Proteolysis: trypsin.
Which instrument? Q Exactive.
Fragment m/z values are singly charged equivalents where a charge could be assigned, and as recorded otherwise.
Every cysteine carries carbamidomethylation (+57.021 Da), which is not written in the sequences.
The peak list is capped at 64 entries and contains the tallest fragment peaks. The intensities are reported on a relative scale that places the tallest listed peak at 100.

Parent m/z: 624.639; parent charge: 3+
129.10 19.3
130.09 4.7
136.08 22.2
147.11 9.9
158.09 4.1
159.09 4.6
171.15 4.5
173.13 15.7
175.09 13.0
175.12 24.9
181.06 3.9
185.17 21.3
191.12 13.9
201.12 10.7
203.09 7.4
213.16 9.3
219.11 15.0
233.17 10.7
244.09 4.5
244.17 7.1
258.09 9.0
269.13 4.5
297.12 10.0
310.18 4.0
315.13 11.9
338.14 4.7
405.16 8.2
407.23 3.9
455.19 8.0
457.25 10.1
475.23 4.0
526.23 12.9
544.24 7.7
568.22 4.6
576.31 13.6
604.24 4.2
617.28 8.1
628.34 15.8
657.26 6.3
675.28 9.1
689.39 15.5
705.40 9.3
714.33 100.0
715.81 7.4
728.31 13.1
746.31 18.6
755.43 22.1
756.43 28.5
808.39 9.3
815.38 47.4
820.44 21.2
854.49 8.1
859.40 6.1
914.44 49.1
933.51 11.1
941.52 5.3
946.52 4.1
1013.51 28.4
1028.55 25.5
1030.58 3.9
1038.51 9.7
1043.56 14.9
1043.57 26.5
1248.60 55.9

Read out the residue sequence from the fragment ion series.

Precursor: m/z 624.639; charge: 3+; neutral mass: 1870.895 Da.

y fragments, read from the C-terminus, starting with one water and one proton (19.018):
y1 147.11: +128.09 = K
y2 310.18: +163.07 = Y
y3 457.25: +147.07 = F
y4 617.28: +160.03 = C(+57.02)
y5 714.33: +97.05 = P
y6 815.38: +101.05 = T
y7 914.44: +99.06 = V
y8 1013.51: +99.07 = V
MH+ exceeds the last y ion by 858.39, corresponding to an unassigned stretch

Take a proton (1.007) as the start and read the b series from the N-terminus:
b2 203.09: +202.08 = possibly A + M, or T + T
b 604.24: +401.15 = an unassigned stretch
b 675.28: +71.04 = A
b 746.31: +71.03 = A
b 859.40: +113.09 = L/I

These singly charged ions give only part of the sequence: [202.08][401.15]AALVVTPCFYK. Each L may be isoleucine.

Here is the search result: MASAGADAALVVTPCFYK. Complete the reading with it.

MA weighs 202.078, for the gap of 202.08.
SAGAD weighs 401.155, for the gap of 401.15.
Total: 1870.896 Da calculated, 1870.895 Da from the precursor.

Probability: 99%
Peak identities: 147.11: y1 | 310.18: y2 | 457.25: y3 | 617.28: y4 | 714.33: y5 | 815.38: y6 | 914.44: y7 | 1013.51: y8 | 203.09: b2 | 604.24: b7 | 675.28: b8 | 746.31: b9 | 859.40: b10 | 129.10: y1-H2O | 130.09: y1-NH3 | 657.26: b8-H2O | 728.31: b9-H2O | 175.09: a2 | 244.09: internal GAD | 315.13: internal AGAD | 405.16: internal PCF | 136.08: imm Y